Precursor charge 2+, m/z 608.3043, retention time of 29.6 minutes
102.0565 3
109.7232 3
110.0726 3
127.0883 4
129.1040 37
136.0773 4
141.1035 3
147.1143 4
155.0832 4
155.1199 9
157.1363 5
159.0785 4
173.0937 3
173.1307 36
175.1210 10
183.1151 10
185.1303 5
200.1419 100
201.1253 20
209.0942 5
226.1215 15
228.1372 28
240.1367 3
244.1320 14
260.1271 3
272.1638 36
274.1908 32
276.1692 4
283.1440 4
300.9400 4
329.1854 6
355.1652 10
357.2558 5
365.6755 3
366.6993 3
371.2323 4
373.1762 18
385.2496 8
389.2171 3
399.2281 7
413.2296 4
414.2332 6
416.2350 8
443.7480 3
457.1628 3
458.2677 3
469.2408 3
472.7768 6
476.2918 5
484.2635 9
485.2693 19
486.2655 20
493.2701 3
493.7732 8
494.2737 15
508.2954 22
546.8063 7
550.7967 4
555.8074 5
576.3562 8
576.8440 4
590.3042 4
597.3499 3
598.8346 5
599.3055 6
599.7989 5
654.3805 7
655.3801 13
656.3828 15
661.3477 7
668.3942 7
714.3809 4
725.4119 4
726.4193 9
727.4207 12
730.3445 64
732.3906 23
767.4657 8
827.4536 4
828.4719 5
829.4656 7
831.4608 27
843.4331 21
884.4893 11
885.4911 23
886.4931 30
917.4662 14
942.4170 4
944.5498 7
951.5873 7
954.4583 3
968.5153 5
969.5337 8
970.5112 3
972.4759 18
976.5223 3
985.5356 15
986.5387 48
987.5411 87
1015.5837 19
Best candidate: DKELPEDDVR 0.99
Modified residues: none | Calculated mass: 1214.5779 Da | Bond coverage: 6 of 9 | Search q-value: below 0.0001 | Order not fixed by the main ion series: D1-K2, P5-D7
Peak assignments: 175.1210 = y1; 274.1908 = y2; 389.2171 = y3; 730.3445 = y6; 365.6755 = y6(2+); 843.4331 = y7; 972.4759 = y8; 244.1320 = b2; 373.1762 = b3; 486.2655 = b4; 942.4170 = b8; 954.4583 = y8-H2O; 226.1215 = b2-H2O; 355.1652 = b3-H2O; 458.2677 = a4; 102.0565 = imm(E)
Probable co-eluting peptide: TVAIVANM(+15.99)KPR [z=2] - 201.1253 = b2; 272.1638 = b3; 385.2496 = b4; 732.3906 = y6; 831.4608 = y7; 944.5498 = y8; 1015.5837 = y9

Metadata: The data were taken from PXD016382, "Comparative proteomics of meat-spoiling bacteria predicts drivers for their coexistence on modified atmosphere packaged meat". Protein digestion was performed with trypsin. Instrument: Q Exactive HF-X, HCD.